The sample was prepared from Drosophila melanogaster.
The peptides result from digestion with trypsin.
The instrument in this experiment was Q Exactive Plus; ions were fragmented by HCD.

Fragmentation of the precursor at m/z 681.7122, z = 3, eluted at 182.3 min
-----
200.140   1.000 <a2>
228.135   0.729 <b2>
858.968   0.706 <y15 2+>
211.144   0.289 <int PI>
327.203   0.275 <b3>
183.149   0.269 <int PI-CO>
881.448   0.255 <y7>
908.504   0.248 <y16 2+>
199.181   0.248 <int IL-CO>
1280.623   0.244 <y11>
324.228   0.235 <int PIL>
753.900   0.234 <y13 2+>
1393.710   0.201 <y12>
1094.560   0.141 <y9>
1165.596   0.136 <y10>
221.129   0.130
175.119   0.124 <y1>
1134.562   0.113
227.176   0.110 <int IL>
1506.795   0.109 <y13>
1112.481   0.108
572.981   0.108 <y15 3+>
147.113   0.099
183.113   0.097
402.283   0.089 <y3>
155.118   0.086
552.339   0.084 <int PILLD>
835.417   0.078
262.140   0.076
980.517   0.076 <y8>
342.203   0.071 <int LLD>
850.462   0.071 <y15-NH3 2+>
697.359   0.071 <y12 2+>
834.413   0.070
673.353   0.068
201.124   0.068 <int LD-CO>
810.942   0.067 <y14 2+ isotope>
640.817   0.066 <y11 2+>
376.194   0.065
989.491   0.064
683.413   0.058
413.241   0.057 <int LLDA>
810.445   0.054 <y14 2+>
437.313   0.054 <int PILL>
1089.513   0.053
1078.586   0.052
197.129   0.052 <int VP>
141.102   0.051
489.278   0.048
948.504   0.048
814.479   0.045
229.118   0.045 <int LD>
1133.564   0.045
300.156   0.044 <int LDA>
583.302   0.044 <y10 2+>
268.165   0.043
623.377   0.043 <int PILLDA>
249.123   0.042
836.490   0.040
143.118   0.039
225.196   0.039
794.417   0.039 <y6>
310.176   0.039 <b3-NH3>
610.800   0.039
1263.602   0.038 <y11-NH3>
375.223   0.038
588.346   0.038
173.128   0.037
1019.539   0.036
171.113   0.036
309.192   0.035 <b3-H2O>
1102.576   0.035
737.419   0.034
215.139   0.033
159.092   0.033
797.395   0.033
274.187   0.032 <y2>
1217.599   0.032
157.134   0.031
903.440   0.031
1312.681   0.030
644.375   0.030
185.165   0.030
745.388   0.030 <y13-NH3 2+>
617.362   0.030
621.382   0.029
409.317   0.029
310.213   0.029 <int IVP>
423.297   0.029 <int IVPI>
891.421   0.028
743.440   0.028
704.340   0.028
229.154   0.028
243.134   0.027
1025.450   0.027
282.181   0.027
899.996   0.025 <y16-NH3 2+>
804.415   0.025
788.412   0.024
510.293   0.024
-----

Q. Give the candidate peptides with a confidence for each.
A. NIVPILLDANVSNYDKVR
Reliability: 99%